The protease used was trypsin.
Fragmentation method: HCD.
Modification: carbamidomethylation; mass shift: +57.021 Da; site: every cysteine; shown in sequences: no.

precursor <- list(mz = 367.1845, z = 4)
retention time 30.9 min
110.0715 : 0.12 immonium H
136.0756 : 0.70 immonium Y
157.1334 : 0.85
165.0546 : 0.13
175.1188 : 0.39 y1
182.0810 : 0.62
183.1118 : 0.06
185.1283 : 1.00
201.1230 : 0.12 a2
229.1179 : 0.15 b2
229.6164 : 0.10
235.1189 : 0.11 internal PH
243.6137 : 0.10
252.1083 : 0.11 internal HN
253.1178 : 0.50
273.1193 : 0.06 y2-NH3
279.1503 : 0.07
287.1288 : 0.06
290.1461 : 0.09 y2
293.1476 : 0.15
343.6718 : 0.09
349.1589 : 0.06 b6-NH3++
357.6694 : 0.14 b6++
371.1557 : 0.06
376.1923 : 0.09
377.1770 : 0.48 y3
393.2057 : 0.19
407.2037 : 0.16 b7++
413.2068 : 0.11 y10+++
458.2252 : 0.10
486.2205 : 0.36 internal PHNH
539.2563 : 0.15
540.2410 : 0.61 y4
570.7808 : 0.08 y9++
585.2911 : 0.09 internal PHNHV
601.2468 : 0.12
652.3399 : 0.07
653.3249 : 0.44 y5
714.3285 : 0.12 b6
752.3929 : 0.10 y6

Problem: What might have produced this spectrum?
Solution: LDPHNHVLYSN[Deamidated]R
Est. probability: 0.99
Could also be: none